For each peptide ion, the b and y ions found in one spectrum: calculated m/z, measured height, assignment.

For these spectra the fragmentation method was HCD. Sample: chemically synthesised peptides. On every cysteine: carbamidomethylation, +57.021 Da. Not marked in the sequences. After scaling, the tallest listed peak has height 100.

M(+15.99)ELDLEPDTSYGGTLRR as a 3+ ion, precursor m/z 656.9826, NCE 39
175.119 (41.0) = y1
277.085 (31.0) = b2
390.169 (14.0) = b3
411.733 (2.0) = y7++
455.249 (6.0) = y8++
505.196 (3.0) = b4
505.773 (100.0) = y9++
563.286 (8.0) = y10++
611.812 (92.0) = y11++
659.395 (6.0) = y6
676.334 (6.0) = y12++
732.876 (23.0) = y13++
790.389 (16.0) = y14++
822.458 (3.0) = y7
846.931 (8.0) = y15++
909.490 (2.0) = y8
1010.538 (2.0) = y9
1222.617 (3.0) = y11

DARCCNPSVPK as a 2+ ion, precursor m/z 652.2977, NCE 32
147.113 (12.0) = y1
244.166 (100.0) = y2
343.172 (1.0) = b3
343.234 (4.0) = y3
389.142 (8.0) = b6++
437.668 (3.0) = b7++
481.184 (5.0) = b8++
527.319 (3.0) = y5
530.719 (1.0) = b9++
594.784 (9.0) = y10++
663.234 (2.0) = b5
777.277 (17.0) = b6
961.361 (17.0) = b8
1060.430 (62.0) = b9

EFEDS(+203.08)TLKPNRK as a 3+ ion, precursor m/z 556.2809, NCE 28
147.113 (2.0) = y1
277.118 (12.0) = b2
321.706 (1.0) = y5++
428.772 (6.0) = y7++
514.310 (100.0) = y4
521.188 (2.0) = b4
573.828 (3.0) = y8++
631.341 (15.0) = y9++
642.405 (31.0) = y5
695.862 (28.0) = y10++
755.489 (12.0) = y6
769.396 (2.0) = y11++
856.536 (6.0) = y7

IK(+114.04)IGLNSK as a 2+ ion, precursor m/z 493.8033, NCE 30
147.113 (7.0) = y1
234.145 (12.0) = y2
348.188 (12.0) = y3
356.229 (19.0) = b2
437.261 (22.0) = y7++
461.272 (5.0) = y4
469.313 (8.0) = b3
518.293 (44.0) = y5
526.335 (3.0) = b4
631.377 (100.0) = y6
639.419 (4.0) = b5
753.462 (2.0) = b6
840.494 (1.0) = b7
873.515 (24.0) = y7

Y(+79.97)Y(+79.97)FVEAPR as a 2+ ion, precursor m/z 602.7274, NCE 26
175.119 (41.0) = y1
272.172 (100.0) = y2
343.209 (84.0) = y3
472.251 (94.0) = y4
487.067 (95.0) = b2
571.320 (55.0) = y5
634.135 (71.0) = b3
718.388 (78.0) = y6
733.203 (9.0) = b4
862.246 (6.0) = b5
933.283 (7.0) = b6
961.418 (18.0) = y7

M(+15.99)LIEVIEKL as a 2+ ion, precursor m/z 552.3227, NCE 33
132.102 (8.0) = y1
260.197 (93.0) = y2
261.127 (95.0) = b2
374.211 (100.0) = b3
389.239 (53.0) = y3
422.263 (2.0) = y7++
486.775 (1.0) = b8++
502.324 (49.0) = y4
503.253 (31.0) = b4
601.392 (43.0) = y5
602.322 (24.0) = b5
715.406 (5.0) = b6
730.435 (93.0) = y6
843.519 (100.0) = y7
956.603 (17.0) = y8

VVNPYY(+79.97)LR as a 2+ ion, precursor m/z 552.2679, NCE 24
175.119 (2.0) = y1
199.144 (38.0) = b2
288.203 (2.0) = y2
313.187 (33.0) = b3
347.652 (3.0) = y4++
396.178 (28.0) = y5++
453.199 (68.0) = y6++
502.734 (4.0) = y7++
531.233 (4.0) = y3
694.296 (7.0) = y4
791.349 (100.0) = y5
905.392 (63.0) = y6
1004.460 (3.0) = y7